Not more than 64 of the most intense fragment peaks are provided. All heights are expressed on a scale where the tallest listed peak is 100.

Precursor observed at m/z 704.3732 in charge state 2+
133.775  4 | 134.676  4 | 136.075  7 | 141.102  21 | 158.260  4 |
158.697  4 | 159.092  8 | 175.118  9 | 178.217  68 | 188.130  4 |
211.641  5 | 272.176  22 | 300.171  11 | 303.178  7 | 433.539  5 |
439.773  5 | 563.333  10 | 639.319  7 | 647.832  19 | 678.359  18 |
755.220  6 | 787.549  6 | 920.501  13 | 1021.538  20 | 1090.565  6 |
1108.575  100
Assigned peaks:
immonium W	159.092
y1	175.118
a2	272.176
b2	300.171
y2	303.178
y4	563.333
y9-NH3^2+	639.319
y9^2+	647.832
y5	678.359
y6	920.501
y7	1021.538
y8-H2O	1090.565
y8	1108.575
Proposed peptides:
1. IWSTK[GG]DFLQR	very high
PTMs: a diglycine remnant of ubiquitin on K5 | Calculated mass: 1406.7306 Da | Error: +0.9 ppm | Cleavages seen: 8 of 9 | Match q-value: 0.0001 | Species: Homo sapiens | Measured neutral mass: 1406.732 Da

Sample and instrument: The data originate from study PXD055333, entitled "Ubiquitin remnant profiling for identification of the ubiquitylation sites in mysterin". Sample: Homo sapiens. Conditions of this sample: strain: HEK293T; material: cells; genotype: mysterin RING finger and RZ finger mutant (H4014N/H4509A) overexpression; extract: K-ε-GG ubiquitin remnant peptide enrichment. The digest was prepared with trypsin. Run on Orbitrap Fusion Lumos, fragmented with HCD.